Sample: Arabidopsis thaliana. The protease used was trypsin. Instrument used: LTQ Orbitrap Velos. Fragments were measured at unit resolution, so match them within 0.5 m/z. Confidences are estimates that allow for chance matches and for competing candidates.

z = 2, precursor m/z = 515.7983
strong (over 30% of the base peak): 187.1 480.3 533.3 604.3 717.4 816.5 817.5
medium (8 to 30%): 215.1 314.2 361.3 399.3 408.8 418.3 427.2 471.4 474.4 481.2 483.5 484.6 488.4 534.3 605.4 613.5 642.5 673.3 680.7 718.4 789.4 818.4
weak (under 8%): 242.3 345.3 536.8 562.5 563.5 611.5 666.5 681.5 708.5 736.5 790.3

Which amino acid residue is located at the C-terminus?
R, that is, arginine.

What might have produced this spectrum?
TIVLADGSVR
Conf.: 99%

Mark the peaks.
187.1 (a2); 215.1 (b2); 314.2 (b3); 361.3 (y3); 399.3 (a4); 408.8 (y8++); 418.3 (y4); 427.2 (b4); 480.3 (b5-H2O); 533.3 (y5); 534.3 (y5 13C); 604.3 (y6); 605.4 (y6 13C); 717.4 (y7); 718.4 (y7 13C); 816.5 (y8); 817.5 (y8 13C)

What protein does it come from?
XS domain-containing protein (AN1_LOCUS13693, A0A654F9M3), residues 132 to 141 (shared; other genes: 4).

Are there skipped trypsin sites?
There are none.

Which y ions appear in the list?
y3, y4, y5, y6, y7 and y8.